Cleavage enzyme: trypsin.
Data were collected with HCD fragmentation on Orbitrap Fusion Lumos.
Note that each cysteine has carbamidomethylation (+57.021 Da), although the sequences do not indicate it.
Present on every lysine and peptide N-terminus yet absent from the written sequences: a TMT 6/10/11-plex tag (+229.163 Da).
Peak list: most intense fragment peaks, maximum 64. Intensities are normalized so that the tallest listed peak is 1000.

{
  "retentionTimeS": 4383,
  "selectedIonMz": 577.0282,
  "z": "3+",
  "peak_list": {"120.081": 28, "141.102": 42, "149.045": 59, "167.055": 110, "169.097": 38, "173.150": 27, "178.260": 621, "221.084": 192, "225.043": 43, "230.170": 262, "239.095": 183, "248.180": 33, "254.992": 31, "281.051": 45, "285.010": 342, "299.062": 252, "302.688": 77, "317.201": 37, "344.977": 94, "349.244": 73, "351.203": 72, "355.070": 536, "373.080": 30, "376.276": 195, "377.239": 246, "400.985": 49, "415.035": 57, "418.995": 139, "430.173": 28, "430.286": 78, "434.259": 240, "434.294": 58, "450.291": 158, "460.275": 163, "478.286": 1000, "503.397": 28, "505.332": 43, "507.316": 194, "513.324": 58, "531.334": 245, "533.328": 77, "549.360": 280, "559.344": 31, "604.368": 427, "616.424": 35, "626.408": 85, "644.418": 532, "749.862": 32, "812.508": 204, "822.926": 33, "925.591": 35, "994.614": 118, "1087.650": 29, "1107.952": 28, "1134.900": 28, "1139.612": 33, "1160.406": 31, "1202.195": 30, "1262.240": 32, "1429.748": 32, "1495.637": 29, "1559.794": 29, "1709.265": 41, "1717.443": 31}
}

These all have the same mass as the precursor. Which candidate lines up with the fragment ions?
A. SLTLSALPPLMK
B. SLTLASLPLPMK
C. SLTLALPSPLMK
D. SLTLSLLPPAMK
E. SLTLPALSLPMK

Pick E, SLTLPALSLPMK. Tally of matched b and y ions: 6 for A, 8 for B, 7 for C, 6 for D and 10 for E.

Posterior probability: 99%
Peak assignments:
376.276 y1
507.316 y2
604.368 y3
302.688 y3^2
317.201 b1
430.286 b2
531.334 b3
644.418 b4
812.508 b6
925.591 b7
513.324 b3-H2O
626.408 b4-H2O
994.614 b8-H2O
616.424 a4
230.170 tag ion